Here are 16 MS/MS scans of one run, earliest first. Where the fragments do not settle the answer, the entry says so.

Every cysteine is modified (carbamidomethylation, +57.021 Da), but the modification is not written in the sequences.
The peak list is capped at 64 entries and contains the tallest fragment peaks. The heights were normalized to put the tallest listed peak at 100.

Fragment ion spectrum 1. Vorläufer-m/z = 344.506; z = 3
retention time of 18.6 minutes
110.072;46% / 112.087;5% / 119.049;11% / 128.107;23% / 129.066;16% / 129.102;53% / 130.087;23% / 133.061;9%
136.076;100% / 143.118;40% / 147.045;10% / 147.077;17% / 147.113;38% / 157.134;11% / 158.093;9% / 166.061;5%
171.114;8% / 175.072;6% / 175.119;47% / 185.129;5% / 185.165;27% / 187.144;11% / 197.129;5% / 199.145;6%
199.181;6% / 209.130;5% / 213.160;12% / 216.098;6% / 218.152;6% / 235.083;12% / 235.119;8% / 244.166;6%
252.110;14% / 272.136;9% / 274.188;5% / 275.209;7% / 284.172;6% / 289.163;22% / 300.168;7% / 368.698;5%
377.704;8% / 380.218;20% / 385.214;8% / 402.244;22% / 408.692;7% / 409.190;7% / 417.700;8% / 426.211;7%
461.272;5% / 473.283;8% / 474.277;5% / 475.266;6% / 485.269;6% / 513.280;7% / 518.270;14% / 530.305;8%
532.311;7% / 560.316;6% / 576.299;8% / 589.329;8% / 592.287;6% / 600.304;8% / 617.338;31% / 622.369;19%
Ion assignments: {"175.119": "y(1)", "289.163": "y(2)", "402.244": "y(3)", "530.305": "y(4)", "617.338": "y(5)", "377.704": "y(6)(2+)", "158.093": "y(1)-17", "272.136": "y(2)-17", "385.214": "y(3)-17", "513.280": "y(4)-17", "600.304": "y(5)-17", "300.168": "y(5)-18(2+)", "368.698": "y(6)-18(2+)", "426.211": "y(7)-17(2+)", "110.072": "H immonium", "112.087": "R-17 immonium", "136.076": "Y immonium"}
ID: YNHSQINR
Match confidence: 0.99
Theoretical neutral mass: 1030.4944 Da
Backbone bonds with an ion: 6 of 7
From protein: TOG domain-containing protein (A0A8R2M1S6)

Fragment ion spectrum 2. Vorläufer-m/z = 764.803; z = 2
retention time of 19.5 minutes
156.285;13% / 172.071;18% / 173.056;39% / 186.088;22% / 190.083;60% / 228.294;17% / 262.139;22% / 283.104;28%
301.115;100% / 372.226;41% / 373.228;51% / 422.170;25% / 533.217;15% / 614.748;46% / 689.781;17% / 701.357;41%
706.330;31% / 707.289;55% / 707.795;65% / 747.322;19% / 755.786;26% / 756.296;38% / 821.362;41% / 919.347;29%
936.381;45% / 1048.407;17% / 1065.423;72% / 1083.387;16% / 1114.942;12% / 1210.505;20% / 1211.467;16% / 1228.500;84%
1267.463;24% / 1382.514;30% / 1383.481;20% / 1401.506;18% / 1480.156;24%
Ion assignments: {"262.139": "y(2)", "422.170": "y(3)", "706.330": "y(5)", "821.362": "y(6)", "936.381": "y(7)", "1065.423": "y(8)", "533.217": "y(8)(2+)", "1228.500": "y(9)", "614.748": "y(9)(2+)", "707.289": "y(11)(2+)", "173.056": "b(2)", "301.115": "b(3)", "1267.463": "b(10)", "1382.514": "b(11)", "919.347": "y(7)-17", "1048.407": "y(8)-17", "1211.467": "y(9)-17", "283.104": "b(3)-18", "755.786": "prec-18(2+)", "756.296": "prec-17(2+)", "186.088": "int(GQ)", "707.795": "y(11)(2+) isotope"}
ID: DGQYEDDRQCDK
Match confidence: 0.99
Theoretical neutral mass: 1527.5896 Da
Backbone bonds with an ion: 10 of 11
From protein: Chitin-binding type-2 domain-containing protein (101739926, A0A8R2AIH9)

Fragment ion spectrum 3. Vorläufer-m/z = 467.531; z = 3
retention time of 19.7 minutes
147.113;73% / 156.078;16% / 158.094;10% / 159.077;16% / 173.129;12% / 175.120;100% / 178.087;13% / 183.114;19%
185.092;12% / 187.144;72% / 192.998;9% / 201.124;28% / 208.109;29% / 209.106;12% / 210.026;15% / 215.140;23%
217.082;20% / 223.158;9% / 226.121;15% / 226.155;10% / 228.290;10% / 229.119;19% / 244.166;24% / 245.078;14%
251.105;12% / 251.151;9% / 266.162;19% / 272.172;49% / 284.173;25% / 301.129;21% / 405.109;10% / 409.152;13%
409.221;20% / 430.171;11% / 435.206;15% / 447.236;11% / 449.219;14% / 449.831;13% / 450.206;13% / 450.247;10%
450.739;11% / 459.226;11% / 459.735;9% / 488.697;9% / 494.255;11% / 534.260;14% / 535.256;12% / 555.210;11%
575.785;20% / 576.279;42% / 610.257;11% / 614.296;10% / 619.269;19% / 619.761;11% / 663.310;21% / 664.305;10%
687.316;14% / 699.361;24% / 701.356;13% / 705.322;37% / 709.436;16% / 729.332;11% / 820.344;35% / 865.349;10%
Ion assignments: {"147.113": "y(1)", "284.173": "y(2)", "447.236": "y(3)", "576.279": "y(4)", "705.322": "y(5)", "865.349": "y(6)", "555.210": "y(8)(2+)", "619.269": "y(9)(2+)", "266.162": "y(2)-18", "687.316": "y(5)-18", "488.697": "y(7)-18(2+)", "610.257": "y(9)-18(2+)", "405.109": "int(DEC)", "430.171": "int(EYH)"}
ID: YKDECEEYHK
Match confidence: 0.99
Theoretical neutral mass: 1399.5714 Da
Backbone bonds with an ion: 8 of 9
From protein: Tropomyosin-1 (100101174, A0A8R2M529)

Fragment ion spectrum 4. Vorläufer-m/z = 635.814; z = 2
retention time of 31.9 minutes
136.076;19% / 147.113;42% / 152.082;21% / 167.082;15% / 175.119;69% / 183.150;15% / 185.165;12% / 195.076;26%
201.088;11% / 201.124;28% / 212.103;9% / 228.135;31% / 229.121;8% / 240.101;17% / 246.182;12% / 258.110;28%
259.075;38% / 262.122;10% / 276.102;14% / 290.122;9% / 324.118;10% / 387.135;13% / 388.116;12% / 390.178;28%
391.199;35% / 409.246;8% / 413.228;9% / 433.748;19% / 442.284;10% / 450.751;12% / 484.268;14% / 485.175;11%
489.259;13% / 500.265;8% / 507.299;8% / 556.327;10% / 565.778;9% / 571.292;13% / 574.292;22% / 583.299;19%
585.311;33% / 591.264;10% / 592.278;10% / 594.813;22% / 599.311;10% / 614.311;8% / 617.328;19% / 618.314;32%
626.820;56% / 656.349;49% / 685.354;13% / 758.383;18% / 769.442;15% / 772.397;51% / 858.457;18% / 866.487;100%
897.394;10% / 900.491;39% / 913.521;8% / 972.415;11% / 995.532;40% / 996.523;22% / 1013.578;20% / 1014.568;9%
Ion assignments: {"175.119": "y(1)", "413.228": "y(3)", "484.268": "y(4)", "585.311": "y(5)", "656.349": "y(6)", "769.442": "y(7)", "866.487": "y(8)", "433.748": "y(8)(2+)", "995.532": "y(9)", "276.102": "b(2)", "489.259": "y(9)-18(2+)", "212.103": "b(2)-64", "259.075": "b(2)-17", "387.135": "b(3)-18", "388.116": "b(3)-17", "485.175": "b(4)-17"}
ID: QM(+15.99)EPLATATHR
Match confidence: 0.99
Theoretical neutral mass: 1269.6136 Da
Backbone bonds with an ion: 8 of 10
From protein: Trifunctional purine biosynthetic protein adenosine-3 (A0A8R1WJ54)

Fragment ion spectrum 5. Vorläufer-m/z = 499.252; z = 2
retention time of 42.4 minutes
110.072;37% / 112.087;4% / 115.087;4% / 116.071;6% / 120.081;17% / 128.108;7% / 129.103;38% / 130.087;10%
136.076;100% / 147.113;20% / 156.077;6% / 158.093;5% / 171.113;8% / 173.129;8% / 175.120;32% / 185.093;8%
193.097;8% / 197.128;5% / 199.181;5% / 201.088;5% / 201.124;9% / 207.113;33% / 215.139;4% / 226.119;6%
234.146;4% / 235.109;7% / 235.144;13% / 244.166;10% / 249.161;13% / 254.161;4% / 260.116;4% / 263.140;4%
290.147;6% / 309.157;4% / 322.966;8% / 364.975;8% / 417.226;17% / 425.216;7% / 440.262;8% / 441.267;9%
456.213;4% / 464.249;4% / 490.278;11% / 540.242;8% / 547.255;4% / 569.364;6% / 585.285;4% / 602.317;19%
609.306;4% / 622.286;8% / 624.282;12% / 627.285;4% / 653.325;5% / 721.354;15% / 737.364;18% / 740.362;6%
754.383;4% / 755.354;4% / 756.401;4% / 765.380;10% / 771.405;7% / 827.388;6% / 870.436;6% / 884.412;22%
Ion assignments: {"175.120": "y(1)", "425.216": "y(3)", "540.242": "y(4)", "653.325": "y(5)", "740.362": "y(6)", "827.388": "y(7)", "884.412": "y(8)", "171.113": "b(2)", "158.093": "y(1)-17", "112.087": "R-17 immonium", "136.076": "Y immonium"}
ID: LGSSIDYSR
Match confidence: 0.99
Theoretical neutral mass: 996.4876 Da
Backbone bonds with an ion: 7 of 8

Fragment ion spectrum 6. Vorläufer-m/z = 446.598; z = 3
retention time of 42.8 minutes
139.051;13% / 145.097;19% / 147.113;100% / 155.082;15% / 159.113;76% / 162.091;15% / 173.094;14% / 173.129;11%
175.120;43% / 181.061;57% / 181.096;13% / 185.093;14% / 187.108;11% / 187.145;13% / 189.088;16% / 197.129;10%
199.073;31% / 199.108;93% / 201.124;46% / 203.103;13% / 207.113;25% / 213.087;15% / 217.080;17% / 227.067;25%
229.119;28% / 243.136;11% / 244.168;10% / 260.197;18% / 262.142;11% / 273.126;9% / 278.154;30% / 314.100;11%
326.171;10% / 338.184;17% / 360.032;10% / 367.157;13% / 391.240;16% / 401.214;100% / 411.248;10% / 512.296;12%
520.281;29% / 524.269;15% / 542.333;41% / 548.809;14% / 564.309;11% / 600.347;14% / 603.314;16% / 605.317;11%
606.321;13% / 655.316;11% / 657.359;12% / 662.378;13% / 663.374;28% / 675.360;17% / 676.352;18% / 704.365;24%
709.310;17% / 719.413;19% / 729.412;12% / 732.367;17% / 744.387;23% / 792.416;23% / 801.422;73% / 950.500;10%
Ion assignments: {"147.113": "y(1)", "260.197": "y(2)", "229.119": "b(2)", "709.310": "b(6)", "950.500": "b(8)", "201.124": "a(2)"}
ID: LDEHVDIKKLK
Match confidence: 0.55

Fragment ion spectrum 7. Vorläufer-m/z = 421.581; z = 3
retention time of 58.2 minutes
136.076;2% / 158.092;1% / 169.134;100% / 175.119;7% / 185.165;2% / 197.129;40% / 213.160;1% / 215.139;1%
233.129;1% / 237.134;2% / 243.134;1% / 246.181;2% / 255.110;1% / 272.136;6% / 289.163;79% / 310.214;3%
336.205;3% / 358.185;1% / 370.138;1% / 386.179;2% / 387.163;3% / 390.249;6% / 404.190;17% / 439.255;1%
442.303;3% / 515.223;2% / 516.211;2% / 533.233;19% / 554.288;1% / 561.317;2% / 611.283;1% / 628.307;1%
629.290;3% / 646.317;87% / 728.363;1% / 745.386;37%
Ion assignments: {"246.181": "y(2)", "442.303": "y(4)", "237.134": "b(2)", "336.205": "b(3)", "561.317": "b(5)", "136.076": "Y immonium"}
ID: VHVPQPYPVVK
Match confidence: 0.90
Theoretical neutral mass: 1261.7183 Da
Backbone bonds with an ion: 5 of 10

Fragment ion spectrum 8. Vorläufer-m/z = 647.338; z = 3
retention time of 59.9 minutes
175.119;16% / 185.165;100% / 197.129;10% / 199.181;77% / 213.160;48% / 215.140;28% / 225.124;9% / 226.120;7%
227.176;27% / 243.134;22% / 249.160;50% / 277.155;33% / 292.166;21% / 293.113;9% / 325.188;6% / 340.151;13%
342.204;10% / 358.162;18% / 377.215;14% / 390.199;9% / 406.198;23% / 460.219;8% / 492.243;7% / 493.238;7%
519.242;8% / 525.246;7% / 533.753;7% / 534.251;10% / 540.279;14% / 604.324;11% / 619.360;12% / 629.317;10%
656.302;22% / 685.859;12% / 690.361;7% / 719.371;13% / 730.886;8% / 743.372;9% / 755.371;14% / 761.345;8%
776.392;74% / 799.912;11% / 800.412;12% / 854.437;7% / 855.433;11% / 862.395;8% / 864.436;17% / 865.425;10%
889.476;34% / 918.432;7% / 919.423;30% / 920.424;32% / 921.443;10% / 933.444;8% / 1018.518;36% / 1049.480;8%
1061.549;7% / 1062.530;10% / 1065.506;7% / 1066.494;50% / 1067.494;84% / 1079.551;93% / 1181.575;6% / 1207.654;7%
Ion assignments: {"390.199": "y(3)", "519.242": "y(4)", "656.302": "y(5)", "755.371": "y(6)", "854.437": "y(7)", "1079.551": "y(9)", "540.279": "y(9)(2+)", "1207.654": "y(10)", "604.324": "y(10)(2+)", "685.859": "y(11)(2+)", "743.372": "y(12)(2+)", "799.912": "y(13)(2+)", "864.436": "y(14)(2+)", "213.160": "b(2)", "342.204": "b(3)", "1061.549": "y(9)-18", "1062.530": "y(9)-17", "855.433": "y(14)-18(2+)", "185.165": "a(2)", "325.188": "int(PQV)", "340.151": "int(ELD-18)", "358.162": "int(ELD)", "690.361": "int(PQVVHE)", "800.412": "y(13)(2+) isotope"}
ID: VLELDYKPQVVHENEK
Match confidence: 0.90
Theoretical neutral mass: 1939.0051 Da
Backbone bonds with an ion: 11 of 15
From protein: Beta-ureidopropionase (100329149, D2Y5R5)

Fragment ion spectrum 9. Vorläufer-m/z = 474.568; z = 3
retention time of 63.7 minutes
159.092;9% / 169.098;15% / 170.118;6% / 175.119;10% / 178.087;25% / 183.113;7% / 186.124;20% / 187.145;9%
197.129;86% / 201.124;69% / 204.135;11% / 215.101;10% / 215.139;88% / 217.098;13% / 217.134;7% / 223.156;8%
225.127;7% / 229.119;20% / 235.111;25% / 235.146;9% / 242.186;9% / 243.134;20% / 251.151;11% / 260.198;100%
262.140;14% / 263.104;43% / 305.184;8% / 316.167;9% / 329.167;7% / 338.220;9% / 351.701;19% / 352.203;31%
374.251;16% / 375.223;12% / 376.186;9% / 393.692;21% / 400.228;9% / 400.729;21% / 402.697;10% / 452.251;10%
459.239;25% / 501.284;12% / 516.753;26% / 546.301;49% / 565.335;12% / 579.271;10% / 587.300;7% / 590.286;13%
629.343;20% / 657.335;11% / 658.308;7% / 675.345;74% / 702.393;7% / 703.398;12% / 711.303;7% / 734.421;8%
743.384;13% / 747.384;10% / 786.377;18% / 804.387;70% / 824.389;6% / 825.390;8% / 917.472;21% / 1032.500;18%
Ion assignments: {"374.251": "y(3)", "546.301": "y(5)", "675.345": "y(6)", "804.387": "y(7)", "402.697": "y(7)(2+)", "917.472": "y(8)", "459.239": "y(8)(2+)", "1032.500": "y(9)", "516.753": "y(9)(2+)", "590.286": "y(10)(2+)", "243.134": "b(2)", "201.124": "y(2)-17", "657.335": "y(6)-18", "329.167": "y(6)-18(2+)", "786.377": "y(7)-18", "393.692": "y(7)-18(2+)", "215.139": "a(2)", "229.119": "int(DL)", "263.104": "int(FD)", "376.186": "int(IFD)"}
ID: EIFDLEEGDRAK
Match confidence: 0.99
Theoretical neutral mass: 1420.6834 Da
Backbone bonds with an ion: 7 of 11
From protein: Endoplasmin-like protein (101743498, H9U396)

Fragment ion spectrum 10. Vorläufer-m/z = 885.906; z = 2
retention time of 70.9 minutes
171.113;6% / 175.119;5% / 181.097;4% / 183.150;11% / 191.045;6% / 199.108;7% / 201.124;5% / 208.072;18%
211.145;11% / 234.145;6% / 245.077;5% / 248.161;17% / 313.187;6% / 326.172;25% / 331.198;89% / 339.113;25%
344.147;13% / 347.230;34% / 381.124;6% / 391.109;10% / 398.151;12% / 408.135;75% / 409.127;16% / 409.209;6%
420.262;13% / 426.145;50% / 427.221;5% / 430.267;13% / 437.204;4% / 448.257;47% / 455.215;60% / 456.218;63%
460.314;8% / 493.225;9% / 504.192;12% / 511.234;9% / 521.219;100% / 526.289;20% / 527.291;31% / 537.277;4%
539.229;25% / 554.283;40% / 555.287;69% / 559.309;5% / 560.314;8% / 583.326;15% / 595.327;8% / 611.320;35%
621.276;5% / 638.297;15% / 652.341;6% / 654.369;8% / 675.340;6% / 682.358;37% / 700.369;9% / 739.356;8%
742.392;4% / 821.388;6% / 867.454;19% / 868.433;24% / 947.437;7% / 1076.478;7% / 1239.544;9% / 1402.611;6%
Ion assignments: {"947.437": "y(8)", "1076.478": "y(9)", "1239.544": "y(10)", "1402.611": "y(11)", "171.113": "b(2)", "437.204": "y(7)-17(2+)"}
ID: GIPTYYEGNLEEEEK
Match confidence: 0.90
Theoretical neutral mass: 1769.7996 Da
Backbone bonds with an ion: 5 of 14

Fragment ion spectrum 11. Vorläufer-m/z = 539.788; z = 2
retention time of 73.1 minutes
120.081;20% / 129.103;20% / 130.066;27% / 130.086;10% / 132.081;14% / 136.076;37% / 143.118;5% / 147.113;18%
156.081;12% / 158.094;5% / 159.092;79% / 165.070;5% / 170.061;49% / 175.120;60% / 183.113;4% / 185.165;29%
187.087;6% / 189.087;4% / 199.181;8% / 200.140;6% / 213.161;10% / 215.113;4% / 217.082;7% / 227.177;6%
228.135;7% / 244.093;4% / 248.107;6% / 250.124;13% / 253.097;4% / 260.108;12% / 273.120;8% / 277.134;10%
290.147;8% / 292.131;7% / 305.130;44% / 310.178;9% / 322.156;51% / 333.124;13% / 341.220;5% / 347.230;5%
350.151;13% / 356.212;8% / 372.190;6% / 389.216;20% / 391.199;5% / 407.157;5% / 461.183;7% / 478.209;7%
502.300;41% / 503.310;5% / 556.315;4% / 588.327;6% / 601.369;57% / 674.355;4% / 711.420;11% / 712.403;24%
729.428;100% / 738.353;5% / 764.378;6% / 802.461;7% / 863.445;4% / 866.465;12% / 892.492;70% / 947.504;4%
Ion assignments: {"175.120": "y(1)", "290.147": "y(2)", "389.216": "y(3)", "502.300": "y(4)", "601.369": "y(5)", "729.428": "y(6)", "892.492": "y(7)", "350.151": "b(2)", "478.209": "b(3)", "158.094": "y(1)-17", "273.120": "y(2)-17", "372.190": "y(3)-17", "711.420": "y(6)-18", "712.403": "y(6)-17", "356.212": "y(6)-18(2+)", "461.183": "b(3)-17", "322.156": "a(2)", "185.165": "int(VI-28)", "200.140": "int(QV-28)", "213.161": "int(VI)", "228.135": "int(QV)", "292.131": "int(YQ)", "341.220": "int(QVI)", "391.199": "int(YQV)", "136.076": "Y immonium", "159.092": "W immonium"}
ID: WYQVIVDR
Match confidence: 0.99
Theoretical neutral mass: 1077.5607 Da
Backbone bonds with an ion: 7 of 7
From protein: Laminin subunit alpha (A0A8R2LYW9)

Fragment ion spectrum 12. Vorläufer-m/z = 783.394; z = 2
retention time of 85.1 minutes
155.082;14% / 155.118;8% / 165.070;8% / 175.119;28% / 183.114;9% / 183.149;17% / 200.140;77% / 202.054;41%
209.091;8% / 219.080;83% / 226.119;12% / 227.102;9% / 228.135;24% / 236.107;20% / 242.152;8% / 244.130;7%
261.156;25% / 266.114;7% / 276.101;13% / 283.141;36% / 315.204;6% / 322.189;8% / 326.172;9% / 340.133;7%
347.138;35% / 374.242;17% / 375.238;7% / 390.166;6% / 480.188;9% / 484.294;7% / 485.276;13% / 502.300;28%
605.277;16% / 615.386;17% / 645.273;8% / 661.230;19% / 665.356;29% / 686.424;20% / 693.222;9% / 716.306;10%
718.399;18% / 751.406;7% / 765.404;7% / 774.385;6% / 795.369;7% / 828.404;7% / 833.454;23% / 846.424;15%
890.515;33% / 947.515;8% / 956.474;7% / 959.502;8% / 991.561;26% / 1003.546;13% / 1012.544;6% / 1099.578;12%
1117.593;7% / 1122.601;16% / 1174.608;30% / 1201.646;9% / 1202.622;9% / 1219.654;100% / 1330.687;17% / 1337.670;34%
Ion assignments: {"261.156": "y(2)", "374.242": "y(3)", "502.300": "y(4)", "615.386": "y(5)", "686.424": "y(6)", "890.515": "y(8)", "991.561": "y(9)", "1122.601": "y(10)", "1219.654": "y(11)", "219.080": "b(2)", "347.138": "b(3)", "244.130": "y(2)-17", "485.276": "y(4)-17", "1201.646": "y(11)-18", "1202.622": "y(11)-17", "1330.687": "y(12)-17", "665.356": "y(12)-18(2+)", "155.082": "b(2)-64", "283.141": "b(3)-64", "774.385": "prec-18(2+)", "226.119": "int(QP)", "242.152": "int(IQ)", "276.101": "int(M(+15.99)Q)", "605.277": "int(PMTGFA)"}
ID: AM(+15.99)QPMTGFAIQLNK
Match confidence: 0.99
Theoretical neutral mass: 1564.7742 Da
Backbone bonds with an ion: 10 of 13
From protein: AP complex subunit beta (A0A8R1WL72)
Probable second peptide in the scan: NIYGNGLDTELSIR [z=2] - y(1) 175.119, b(2) 228.135, y(3) 375.238, y(9) 1003.546, y(10) 1117.593, y(11) 1174.608, y(12) 1337.670

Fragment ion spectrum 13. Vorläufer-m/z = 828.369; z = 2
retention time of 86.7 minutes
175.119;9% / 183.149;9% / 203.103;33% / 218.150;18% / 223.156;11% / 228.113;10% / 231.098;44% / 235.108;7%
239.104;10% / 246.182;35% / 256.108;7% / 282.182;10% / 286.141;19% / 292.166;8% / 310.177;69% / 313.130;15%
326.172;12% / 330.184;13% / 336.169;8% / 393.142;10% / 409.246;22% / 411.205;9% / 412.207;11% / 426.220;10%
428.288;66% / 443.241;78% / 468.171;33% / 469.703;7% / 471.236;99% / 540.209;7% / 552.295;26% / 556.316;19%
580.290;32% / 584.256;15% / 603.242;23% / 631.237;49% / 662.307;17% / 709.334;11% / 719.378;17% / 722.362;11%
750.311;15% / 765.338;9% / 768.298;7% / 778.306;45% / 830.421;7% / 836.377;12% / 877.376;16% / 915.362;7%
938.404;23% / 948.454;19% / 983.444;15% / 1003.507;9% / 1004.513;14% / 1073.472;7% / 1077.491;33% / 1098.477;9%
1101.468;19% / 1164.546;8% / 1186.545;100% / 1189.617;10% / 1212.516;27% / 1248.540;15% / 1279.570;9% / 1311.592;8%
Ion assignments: {"218.150": "y(2)", "428.288": "y(4)", "1003.507": "y(10)", "231.098": "b(2)", "203.103": "a(2)"}
ID: TEFDCGGGMCIPLAK
Match confidence: 0.90
Theoretical neutral mass: 1654.7153 Da
Backbone bonds with an ion: 4 of 14
From protein: Lipophorin receptor (LpR3, Q2PGW0)

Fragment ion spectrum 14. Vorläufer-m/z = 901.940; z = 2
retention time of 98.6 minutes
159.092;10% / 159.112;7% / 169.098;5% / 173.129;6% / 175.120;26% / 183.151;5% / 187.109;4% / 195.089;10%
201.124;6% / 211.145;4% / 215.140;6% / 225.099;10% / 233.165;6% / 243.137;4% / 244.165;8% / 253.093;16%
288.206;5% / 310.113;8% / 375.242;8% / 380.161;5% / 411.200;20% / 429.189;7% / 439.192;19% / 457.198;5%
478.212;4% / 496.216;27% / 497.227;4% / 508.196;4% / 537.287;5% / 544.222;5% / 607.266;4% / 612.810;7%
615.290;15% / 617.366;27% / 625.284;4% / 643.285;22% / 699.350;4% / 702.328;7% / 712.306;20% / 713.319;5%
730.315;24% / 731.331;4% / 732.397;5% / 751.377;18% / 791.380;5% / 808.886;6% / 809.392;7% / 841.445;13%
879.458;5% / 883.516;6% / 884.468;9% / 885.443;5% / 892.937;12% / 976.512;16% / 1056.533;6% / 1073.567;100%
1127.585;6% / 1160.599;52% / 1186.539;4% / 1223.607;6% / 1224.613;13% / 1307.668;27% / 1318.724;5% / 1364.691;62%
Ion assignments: {"175.120": "y(1)", "288.206": "y(2)", "375.242": "y(3)", "617.366": "y(5)", "732.397": "y(6)", "879.458": "y(7)", "976.512": "y(8)", "1073.567": "y(9)", "537.287": "y(9)(2+)", "1160.599": "y(10)", "1307.668": "y(11)", "1364.691": "y(12)", "751.377": "y(13)(2+)", "808.886": "y(14)(2+)", "187.109": "b(2)", "439.192": "b(4)", "496.216": "b(5)", "643.285": "b(6)", "730.315": "b(7)", "1056.533": "y(9)-17", "169.098": "b(2)-18", "478.212": "b(5)-18", "712.306": "b(7)-18", "159.112": "a(2)", "411.200": "a(4)", "615.290": "a(6)", "702.328": "a(7)", "892.937": "prec-18(2+)", "173.129": "int(SL-28)", "195.089": "int(HG)", "201.124": "int(SL)", "215.140": "int(LE-28)", "225.099": "int(DH-28)", "243.137": "int(LE)", "253.093": "int(DH)", "429.189": "int(HGFS)", "809.392": "y(14)(2+) isotope"}
ID: SVDHGFSPPFDLESLR
Match confidence: 0.99
Theoretical neutral mass: 1801.8635 Da
Backbone bonds with an ion: 13 of 15

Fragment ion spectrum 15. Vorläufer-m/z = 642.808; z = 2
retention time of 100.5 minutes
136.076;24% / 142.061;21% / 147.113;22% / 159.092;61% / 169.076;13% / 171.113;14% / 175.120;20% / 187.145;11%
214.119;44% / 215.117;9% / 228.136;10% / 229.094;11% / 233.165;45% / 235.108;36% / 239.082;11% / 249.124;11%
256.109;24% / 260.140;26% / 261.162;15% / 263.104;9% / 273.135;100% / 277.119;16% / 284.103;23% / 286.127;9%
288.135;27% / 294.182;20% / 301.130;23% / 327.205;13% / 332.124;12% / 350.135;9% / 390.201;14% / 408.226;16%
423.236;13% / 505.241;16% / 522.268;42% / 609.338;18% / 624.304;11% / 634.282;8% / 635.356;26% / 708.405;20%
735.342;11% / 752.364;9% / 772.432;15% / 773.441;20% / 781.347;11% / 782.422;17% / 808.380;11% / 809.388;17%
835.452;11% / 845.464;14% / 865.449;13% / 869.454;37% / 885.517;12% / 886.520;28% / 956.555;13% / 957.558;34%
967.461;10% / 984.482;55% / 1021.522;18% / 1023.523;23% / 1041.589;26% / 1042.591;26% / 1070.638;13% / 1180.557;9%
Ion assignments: {"147.113": "y(1)", "294.182": "y(2)", "408.226": "y(3)", "522.268": "y(4)", "635.356": "y(5)", "782.422": "y(6)", "869.454": "y(7)", "984.482": "y(8)", "301.130": "b(2)", "505.241": "y(4)-17", "967.461": "y(8)-17", "284.103": "b(2)-17", "273.135": "a(2)", "332.124": "int(DSF-18)", "350.135": "int(DSF)", "159.092": "W immonium"}
ID: NWDSFINNFK
Match confidence: 0.99
Theoretical neutral mass: 1283.5935 Da
Backbone bonds with an ion: 8 of 9
From protein: Adenosine deaminase (ADGF, A7BEX8)
Probable second peptide in the scan: VNIALAENLLGR [z=2] - y(1) 175.120, b(2) 214.119, b(3) 327.205, y(7) 772.432, y(8) 885.517, y(9) 956.555

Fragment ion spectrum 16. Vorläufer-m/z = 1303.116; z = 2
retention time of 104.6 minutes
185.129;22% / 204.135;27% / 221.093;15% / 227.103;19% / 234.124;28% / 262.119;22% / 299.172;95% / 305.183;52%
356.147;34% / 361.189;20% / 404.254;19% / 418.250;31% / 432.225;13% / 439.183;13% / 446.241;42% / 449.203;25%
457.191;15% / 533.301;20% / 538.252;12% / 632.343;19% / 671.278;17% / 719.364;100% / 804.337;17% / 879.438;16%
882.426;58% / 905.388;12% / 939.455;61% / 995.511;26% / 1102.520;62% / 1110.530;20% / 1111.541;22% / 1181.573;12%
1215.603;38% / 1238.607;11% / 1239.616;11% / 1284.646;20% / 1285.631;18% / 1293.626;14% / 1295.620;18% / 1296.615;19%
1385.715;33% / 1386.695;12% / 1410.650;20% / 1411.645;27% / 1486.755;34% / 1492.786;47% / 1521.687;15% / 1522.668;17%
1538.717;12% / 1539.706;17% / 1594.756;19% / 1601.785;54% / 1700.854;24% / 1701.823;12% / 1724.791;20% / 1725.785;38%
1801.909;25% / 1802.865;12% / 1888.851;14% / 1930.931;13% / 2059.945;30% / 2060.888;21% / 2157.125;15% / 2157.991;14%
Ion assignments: {"632.343": "y(6)", "719.364": "y(7)", "882.426": "y(8)", "939.455": "y(9)", "1102.520": "y(10)", "1215.603": "y(11)", "1385.715": "y(13)", "1486.755": "y(14)", "1601.785": "y(15)", "1700.854": "y(16)", "1801.909": "y(17)", "1930.931": "y(18)", "2059.945": "y(19)", "221.093": "b(2)", "449.203": "b(4)", "804.337": "b(7)", "905.388": "b(8)", "356.147": "int(PEE)", "457.191": "int(PEET)"}
ID: YGLDPEETVDTGLLYGYSGNNSIK
Match confidence: 0.99
Theoretical neutral mass: 2604.2231 Da
Backbone bonds with an ion: 15 of 23
From protein: Transketolase-like pyrimidine-binding domain-containing protein (A0A8R1WFF6)

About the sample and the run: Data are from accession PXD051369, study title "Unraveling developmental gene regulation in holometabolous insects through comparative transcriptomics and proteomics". The sample analysed here came from Bombyx mori. The sample: material: whole animal; time: pupa, day 3 post-pupation; stage: pupa. Digestion protease: trypsin. The instrument in this experiment was Orbitrap Exploris 480; ions were fragmented by HCD.